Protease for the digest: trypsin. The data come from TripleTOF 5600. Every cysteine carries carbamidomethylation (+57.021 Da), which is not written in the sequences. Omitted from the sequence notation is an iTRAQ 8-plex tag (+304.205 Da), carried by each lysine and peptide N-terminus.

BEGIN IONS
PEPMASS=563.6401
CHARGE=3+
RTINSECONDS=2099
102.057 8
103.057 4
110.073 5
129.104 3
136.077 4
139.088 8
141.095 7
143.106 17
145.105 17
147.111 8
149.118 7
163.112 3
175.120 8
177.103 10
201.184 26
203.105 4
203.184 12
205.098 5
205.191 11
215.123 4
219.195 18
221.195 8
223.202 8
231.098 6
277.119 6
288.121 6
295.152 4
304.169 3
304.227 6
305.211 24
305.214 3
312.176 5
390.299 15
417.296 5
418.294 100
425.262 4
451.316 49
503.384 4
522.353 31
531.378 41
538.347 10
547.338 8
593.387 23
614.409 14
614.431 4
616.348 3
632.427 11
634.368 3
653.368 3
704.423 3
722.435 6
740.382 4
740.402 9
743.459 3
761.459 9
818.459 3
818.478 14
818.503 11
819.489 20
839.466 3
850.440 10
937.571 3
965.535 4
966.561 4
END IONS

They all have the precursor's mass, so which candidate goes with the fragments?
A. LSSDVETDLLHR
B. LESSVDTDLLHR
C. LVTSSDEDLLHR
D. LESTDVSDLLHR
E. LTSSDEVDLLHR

Choice D, LESTDVSDLLHR. Matched b and y ions: 6 for A, 8 for B, 6 for C, 11 for D and 6 for E.

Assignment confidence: 99%
Matched peaks:
immonium H: 110.073
y1: 175.120
y2-NH3: 295.152
whole tag: 305.211
y2: 312.176
a1: 390.299
b1: 418.294
y3: 425.262
y4: 538.347
b2: 547.338
b3-H2O: 616.348
b3: 634.368
y5: 653.368
y6: 740.402
y7: 839.466
b5: 850.440